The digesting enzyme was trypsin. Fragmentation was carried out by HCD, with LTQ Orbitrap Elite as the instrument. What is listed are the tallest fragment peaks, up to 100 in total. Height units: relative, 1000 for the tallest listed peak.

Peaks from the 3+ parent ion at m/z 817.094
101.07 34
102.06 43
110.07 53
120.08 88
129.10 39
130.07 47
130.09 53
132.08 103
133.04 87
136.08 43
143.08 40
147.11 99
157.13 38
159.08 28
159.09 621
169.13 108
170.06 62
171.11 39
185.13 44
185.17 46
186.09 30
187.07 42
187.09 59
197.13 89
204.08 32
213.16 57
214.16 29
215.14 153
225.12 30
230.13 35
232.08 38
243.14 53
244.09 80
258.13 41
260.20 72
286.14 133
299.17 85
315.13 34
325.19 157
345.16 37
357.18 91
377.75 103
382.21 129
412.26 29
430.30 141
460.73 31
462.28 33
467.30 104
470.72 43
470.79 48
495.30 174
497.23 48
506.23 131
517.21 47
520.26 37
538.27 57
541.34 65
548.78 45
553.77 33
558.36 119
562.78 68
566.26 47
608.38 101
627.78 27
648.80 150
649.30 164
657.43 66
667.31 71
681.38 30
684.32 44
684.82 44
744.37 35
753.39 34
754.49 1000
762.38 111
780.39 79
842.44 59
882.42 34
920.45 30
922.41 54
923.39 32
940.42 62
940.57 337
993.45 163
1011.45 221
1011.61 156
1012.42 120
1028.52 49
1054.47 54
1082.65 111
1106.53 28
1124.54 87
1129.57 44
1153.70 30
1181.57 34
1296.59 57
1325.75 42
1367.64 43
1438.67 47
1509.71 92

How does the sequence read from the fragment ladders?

Precursor: m/z 817.094; charge: 3+; neutral mass: 2448.260 Da.

y ladder, starting at 19.018 for water plus a proton, read from the C-terminus:
y1 147.11: +128.09 = K
y2 260.20: +113.09 = L/I
y4 430.30: +170.10 = a gap consistent with A + V, or G + L/I
y5 558.36: +128.06 = Q
y6 657.43: +99.07 = V
y7 754.49: +97.06 = P
y8 940.57: +186.08 = W
y9 1011.61: +71.04 = A
y10 1082.65: +71.04 = A
From the final y ion to the full peptide (MH+): 1366.62 = a gap of unknown composition

b series, reading in from the N-terminus, initial value a proton (1.007):
b2 243.14: +242.13 = a gap consistent with E + L/I, or K + N
b ion 566.26: +323.12 = a gap consistent with H + W
b ion 667.31: +101.05 = T
b ion 780.39: +113.08 = L/I
b ion 940.42: +160.03 = C(+57.02)
b ion 1011.45: +71.03 = A
b ion 1124.54: +113.09 = L/I
b ion 1181.57: +57.03 = G
b ion 1296.59: +115.02 = D
b ion 1367.64: +71.05 = A
b ion 1438.67: +71.03 = A
b ion 1509.71: +71.04 = A

Reading, N- to C-terminus: <242.13><323.12>TLC(+57.02)ALGDAAAWPVQ<170.10>LK (unresolved stretches are given as masses). L is written for L/I.

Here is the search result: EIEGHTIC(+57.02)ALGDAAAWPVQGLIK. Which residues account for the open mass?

- EI: calculated 242.127, observed 242.13
- EGH: calculated 323.123, observed 323.12
- GL: calculated 170.106, observed 170.10
The peptide's calculated mass is 2448.247 Da.

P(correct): 99%
Fragment matches:
m/z 147.11: y1 +K
m/z 260.20: y2 +I
m/z 430.30: y4 +GL
m/z 558.36: y5 +Q
m/z 657.43: y6 +V
m/z 754.49: y7 +P
m/z 377.75: y7^2+
m/z 940.57: y8 +W
m/z 470.79: y8^2+
m/z 1011.61: y9 +A
m/z 1082.65: y10 +A
m/z 243.14: b2 +EI
m/z 566.26: b5 +EGH
m/z 667.31: b6 +T
m/z 780.39: b7 +I
m/z 940.42: b8 +C(+57.02)
m/z 470.72: b8^2+
m/z 1011.45: b9 +A
m/z 506.23: b9^2+
m/z 1124.54: b10 +L
m/z 562.78: b10^2+
m/z 1181.57: b11 +G
m/z 1296.59: b12 +D
m/z 648.80: b12^2+
m/z 1367.64: b13 +A
m/z 684.32: b13^2+
m/z 1438.67: b14 +A
m/z 1509.71: b15 +A
m/z 129.10: y1-H2O
m/z 130.09: y1-NH3
m/z 541.34: y5-NH3
m/z 462.28: y8-NH3^2+
m/z 225.12: b2-H2O
m/z 649.30: b6-H2O
m/z 762.38: b7-H2O
m/z 922.41: b8-H2O
m/z 993.45: b9-H2O
m/z 497.23: b9-H2O^2+
m/z 1106.53: b10-H2O
m/z 553.77: b10-H2O^2+
m/z 102.06: a1
m/z 215.14: a2
m/z 538.27: a5
m/z 143.08: int(AA)
m/z 157.13: int(AL-CO)
m/z 159.08: int(EG-CO)
m/z 169.13: int(PV-CO)
m/z 171.11: int(LG)
m/z 185.13: int(AL)
m/z 186.09: int(QG)
m/z 187.07: int(EG)
m/z 197.13: int(PV)
m/z 204.08: int(C(+57.02)A-CO)
m/z 230.13: int(AW-CO)
m/z 232.08: int(C(+57.02)A)
m/z 244.09: int(GDA)
m/z 258.13: int(AW)
m/z 286.14: int(LGD)
m/z 299.17: int(QGL)
m/z 315.13: int(GDAA)
m/z 325.19: int(PVQ)
m/z 345.16: int(IC(+57.02)A)
m/z 357.18: int(ALGD)
m/z 382.21: int(PVQG)
m/z 412.26: int(QGLI)
m/z 495.30: int(PVQGL)
m/z 608.38: int(PVQGLI)
m/z 101.07: imm(Q)
m/z 110.07: imm(H)
m/z 133.04: imm(C(cam))
m/z 159.09: imm(W)
m/z 684.82: b13^2+ isotope